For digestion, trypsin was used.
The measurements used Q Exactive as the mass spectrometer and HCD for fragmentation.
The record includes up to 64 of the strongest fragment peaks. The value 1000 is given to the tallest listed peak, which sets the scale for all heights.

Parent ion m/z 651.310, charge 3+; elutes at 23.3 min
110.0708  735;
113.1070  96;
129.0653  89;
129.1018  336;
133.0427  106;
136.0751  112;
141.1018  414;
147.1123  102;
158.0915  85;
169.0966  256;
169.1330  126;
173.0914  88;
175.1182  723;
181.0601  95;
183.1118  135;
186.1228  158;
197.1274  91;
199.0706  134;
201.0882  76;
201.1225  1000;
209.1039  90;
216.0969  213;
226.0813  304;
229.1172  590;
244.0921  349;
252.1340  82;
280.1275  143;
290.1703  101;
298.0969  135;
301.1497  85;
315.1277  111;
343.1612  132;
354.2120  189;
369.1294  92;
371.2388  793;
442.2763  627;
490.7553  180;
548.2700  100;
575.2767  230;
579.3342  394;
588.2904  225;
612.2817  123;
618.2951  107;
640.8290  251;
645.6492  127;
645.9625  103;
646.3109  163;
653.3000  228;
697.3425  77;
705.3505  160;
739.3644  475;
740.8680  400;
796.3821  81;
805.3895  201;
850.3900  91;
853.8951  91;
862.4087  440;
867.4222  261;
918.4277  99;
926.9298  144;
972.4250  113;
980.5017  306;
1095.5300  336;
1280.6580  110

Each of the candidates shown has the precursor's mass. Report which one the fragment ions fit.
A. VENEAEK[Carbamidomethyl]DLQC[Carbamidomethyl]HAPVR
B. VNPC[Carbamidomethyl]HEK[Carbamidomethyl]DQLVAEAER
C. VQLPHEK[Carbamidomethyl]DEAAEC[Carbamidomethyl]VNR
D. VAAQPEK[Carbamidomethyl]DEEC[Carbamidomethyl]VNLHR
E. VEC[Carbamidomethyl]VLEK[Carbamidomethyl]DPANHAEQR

Best fit: A
Series b and y, matched ions: 22 for A, 3 for B, 3 for C, 2 for D and 5 for E.

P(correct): 90%
Assigned peaks: 110.0708 imm H; 133.0427 imm C(cam); 141.1018 internal AP-CO; 158.0915 y(1)-NH3; 169.0966 internal AP; 169.1330 internal PV-CO; 173.0914 internal EA-CO; 175.1182 y(1); 186.1228 y(3)^2; 197.1274 internal PV; 201.0882 internal EA; 201.1225 a(2); 209.1039 internal HA; 216.0969 internal EN-CO; 226.0813 internal EN-H2O; 229.1172 b(2); 244.0921 internal EN; 290.1703 y(5)^2; 298.0969 internal C[Carbamidomethyl]H; 301.1497 internal K[Carbamidomethyl]D; 315.1277 internal NEA; 343.1612 b(3); 354.2120 y(3)-NH3; 371.2388 y(3); 442.2763 y(4); 490.7553 y(8)^2; 548.2700 y(9)^2; 575.2767 y(14)^3; 579.3342 y(5); 640.8290 y(10)^2; 705.3505 y(11)^2; 739.3644 y(6); 740.8680 y(12)^2; 796.3821 y(13)-H2O^2; 805.3895 y(13)^2; 850.3900 y(7)-NH3; 853.8951 y(14)-NH3^2; 862.4087 y(14)^2; 867.4222 y(7); 926.9298 y(15)^2; 972.4250 b(8); 980.5017 y(8); 1095.5300 y(9); 1280.6580 y(10)